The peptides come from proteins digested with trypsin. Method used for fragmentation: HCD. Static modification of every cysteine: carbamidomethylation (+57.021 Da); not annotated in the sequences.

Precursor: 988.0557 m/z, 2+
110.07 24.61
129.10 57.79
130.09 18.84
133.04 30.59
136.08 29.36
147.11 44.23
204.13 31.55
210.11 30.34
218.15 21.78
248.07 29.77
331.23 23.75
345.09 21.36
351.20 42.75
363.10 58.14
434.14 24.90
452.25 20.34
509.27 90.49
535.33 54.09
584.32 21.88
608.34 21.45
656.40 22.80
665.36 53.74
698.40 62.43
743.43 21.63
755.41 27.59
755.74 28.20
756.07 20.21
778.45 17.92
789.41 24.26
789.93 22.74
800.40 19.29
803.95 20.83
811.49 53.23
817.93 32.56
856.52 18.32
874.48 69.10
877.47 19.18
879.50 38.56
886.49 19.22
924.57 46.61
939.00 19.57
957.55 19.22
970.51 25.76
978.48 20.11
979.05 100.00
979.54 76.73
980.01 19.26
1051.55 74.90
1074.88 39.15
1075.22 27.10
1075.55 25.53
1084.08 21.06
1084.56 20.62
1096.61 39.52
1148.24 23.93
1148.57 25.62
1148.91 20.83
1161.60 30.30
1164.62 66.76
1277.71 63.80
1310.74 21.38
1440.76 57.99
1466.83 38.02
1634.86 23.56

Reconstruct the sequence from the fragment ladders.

Charge 2+ and m/z 988.0557 put the neutral mass of the precursor at 1974.097 Da.

Beginning at water plus a proton (19.018), read the y ions from the C-terminus:
y1 147.11: +128.09 = K
y2 204.13: +57.02 = G
y3 351.20: +147.07 = F
y4 452.25: +101.05 = T
y5 509.27: +57.02 = G
y6 608.34: +99.07 = V
y7 665.36: +57.02 = G
y8 778.45: +113.09 = L/I
y9 879.50: +101.05 = T
y11 1051.55: +172.05 = a gap that may be D + G (this step gives no order)
y12 1164.62: +113.07 = L/I
y13 1277.71: +113.09 = L/I
y14 1440.76: +163.05 = Y
y16 1634.86: +194.10 = a gap that may be G + H, or P + P (this step gives no order)
Step from the last y ion to MH+: 340.24 = residues not identified by this step

With a proton (1.007) as the starting point, the b ladder from the N-terminus reads:
b 535.33: +534.32 = residues not identified by this step
b 698.40: +163.07 = Y
b 811.49: +113.09 = L/I
b 924.57: +113.08 = L/I
b 1096.61: +172.04 = a gap that may be D + G (this step gives no order)
b 1310.74: +214.13 = a gap that may be L/I + T (this step gives no order)
b 1466.83: +156.09 = a gap that may be R, or G + V (this step gives no order)

Sequence with mass gaps: <gap 340.24><gap 194.10>YLL<gap 172.04>TLGVGTFGK. I and L are not distinguished.

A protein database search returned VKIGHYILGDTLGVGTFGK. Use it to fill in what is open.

Gap 340.24 -> VKI (340.247)
Gap 194.10 -> GH (194.080)
Gap 172.04 -> GD (172.048)
The whole peptide comes to 1974.094 Da, against 1974.097 measured.

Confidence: firm, 99%
Ion assignments:
y1 147.11
y2 204.13
y3 351.20
y4 452.25
y5 509.27
y6 608.34
y7 665.36
y8 778.45
y9 879.50
y11 1051.55
y12 1164.62
y13 1277.71
y14 1440.76
y15²⁺ 789.41
y16 1634.86
y16²⁺ 817.93
y17²⁺ 874.48
b5 535.33
b6 698.40
b7 811.49
b8 924.57
b10 1096.61
b12 1310.74
b14 1466.83
b17²⁺ 886.49
y1-H2O 129.10
y1-NH3 130.09
b16-H2O²⁺ 803.95
b17-H2O²⁺ 877.47
parent-H2O²⁺ 979.05
parent-NH3²⁺ 979.54
immonium H 110.07
immonium Y 136.08